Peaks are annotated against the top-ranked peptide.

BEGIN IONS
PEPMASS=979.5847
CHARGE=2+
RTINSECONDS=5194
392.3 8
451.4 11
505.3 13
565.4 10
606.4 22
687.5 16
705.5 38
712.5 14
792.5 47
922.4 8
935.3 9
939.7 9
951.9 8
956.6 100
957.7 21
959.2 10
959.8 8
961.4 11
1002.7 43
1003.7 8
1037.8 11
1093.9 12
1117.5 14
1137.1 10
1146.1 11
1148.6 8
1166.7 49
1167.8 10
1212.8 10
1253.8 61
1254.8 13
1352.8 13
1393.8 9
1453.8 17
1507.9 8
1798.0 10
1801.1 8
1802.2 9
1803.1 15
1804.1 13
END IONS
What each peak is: 451.4 is y(1)+ +K(+304.21) | 565.4 is y(2)+ +N | 712.5 is y(3)+ +F | 956.6 is y(5)+ +PF | 1166.7 is y(7)+ +PI | 1253.8 is y(8)+ +S | 1352.8 is y(9)+ +V | 1453.8 is y(10)+ +T | 392.3 is b(1)+ +(+304.21)-S | 505.3 is b(2)+ +I | 606.4 is b(3)+ +T | 705.5 is b(4)+ +V | 792.5 is b(5)+ +S | 1002.7 is b(7)+ +PI | 1393.8 is b(10)+ +PFF | 1507.9 is b(11)+ +N | 1148.6 is y(7)-H2O+ | 687.5 is b(4)-H2O+ | 957.7 is y(5)+ M+1 | 1003.7 is b(7)+ M+1 | 1167.8 is y(7)+ M+1 | 1254.8 is y(8)+ M+1
Interpretation: (+304.21)-SITVSPIPFFNK(+304.21)
Confidence in the match: 99%
Modifications: a TMTpro tag on the N-terminus and a TMTpro tag on K12 | Molecular formula: C81[13C]14H150N16[15N]4O23 | Mass error: +0.7 ppm | Share of listed intensity explained: 74% | Protein's organism: Homo sapiens | Residues the ladder does not order: P6-I7, P8-F9

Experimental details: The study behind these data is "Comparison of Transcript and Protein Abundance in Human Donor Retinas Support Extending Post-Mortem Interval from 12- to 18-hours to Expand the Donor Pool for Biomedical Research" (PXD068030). The sample under study is from Homo sapiens. Experimental condition: material: retina (macular punch inferior to fovea); mixed in multiplex: post-mortem interval 12 h and 18 h, 7 donors; fraction: high pH fraction 40% acetonitrile. The protease here was trypsin. Tandem mass spectra were obtained on Orbitrap Eclipse by means of CID fragmentation. Expect fragment mass errors of up to 0.5 m/z.